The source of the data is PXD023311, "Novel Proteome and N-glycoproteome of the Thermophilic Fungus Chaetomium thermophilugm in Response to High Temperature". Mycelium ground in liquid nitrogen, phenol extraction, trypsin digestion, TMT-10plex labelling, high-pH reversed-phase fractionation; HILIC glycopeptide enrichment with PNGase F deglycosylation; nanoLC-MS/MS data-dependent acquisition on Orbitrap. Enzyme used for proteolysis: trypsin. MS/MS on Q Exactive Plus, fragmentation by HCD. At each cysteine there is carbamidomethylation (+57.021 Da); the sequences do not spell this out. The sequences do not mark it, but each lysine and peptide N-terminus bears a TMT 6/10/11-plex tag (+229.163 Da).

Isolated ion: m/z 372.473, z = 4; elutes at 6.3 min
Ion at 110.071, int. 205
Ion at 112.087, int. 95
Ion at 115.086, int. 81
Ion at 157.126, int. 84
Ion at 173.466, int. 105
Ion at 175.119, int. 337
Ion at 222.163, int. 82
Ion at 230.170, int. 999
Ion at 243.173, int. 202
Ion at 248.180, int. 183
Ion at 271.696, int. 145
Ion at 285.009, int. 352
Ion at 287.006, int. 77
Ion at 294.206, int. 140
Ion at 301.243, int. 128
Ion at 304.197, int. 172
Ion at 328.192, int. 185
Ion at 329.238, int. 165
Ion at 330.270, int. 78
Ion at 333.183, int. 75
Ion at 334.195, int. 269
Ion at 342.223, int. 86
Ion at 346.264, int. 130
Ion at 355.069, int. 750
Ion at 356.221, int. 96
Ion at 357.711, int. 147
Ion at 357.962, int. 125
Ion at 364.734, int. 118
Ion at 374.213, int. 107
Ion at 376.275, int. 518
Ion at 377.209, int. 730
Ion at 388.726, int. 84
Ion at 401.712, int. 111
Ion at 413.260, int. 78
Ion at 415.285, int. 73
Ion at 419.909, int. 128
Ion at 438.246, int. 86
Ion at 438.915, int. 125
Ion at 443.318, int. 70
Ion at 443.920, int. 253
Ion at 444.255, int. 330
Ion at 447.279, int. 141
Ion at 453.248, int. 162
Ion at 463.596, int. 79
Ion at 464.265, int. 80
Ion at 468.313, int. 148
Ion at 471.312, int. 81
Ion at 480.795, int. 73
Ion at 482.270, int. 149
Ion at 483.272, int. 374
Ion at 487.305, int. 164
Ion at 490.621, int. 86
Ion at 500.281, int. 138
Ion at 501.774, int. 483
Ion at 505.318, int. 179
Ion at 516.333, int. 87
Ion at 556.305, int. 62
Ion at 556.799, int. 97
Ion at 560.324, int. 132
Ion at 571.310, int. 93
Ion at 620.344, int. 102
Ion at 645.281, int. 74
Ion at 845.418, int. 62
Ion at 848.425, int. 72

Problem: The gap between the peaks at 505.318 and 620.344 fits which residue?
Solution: Gap of 115.026 observed, consistent with residue mass 115.027 for aspartate (D).

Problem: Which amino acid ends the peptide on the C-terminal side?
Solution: Lysine, written K.

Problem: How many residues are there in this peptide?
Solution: It has 8 residues.

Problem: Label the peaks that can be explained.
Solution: 376.275: y1; 505.318: y2; 620.344: y3; 388.726: y4²⁺; 453.248: y5²⁺; 501.774: y6²⁺; 329.238: b1; 243.173: b2²⁺; 356.221: b4²⁺; 328.192: b6³⁺; 556.305: b7²⁺; 487.305: y2-H2O; 571.310: y7-NH3²⁺; 468.313: b2-NH3; 483.272: b6-NH3²⁺; 301.243: a1; 112.087: R-NH3 immonium; 230.170: whole tag

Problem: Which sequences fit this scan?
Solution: VRPERDEK (0.99)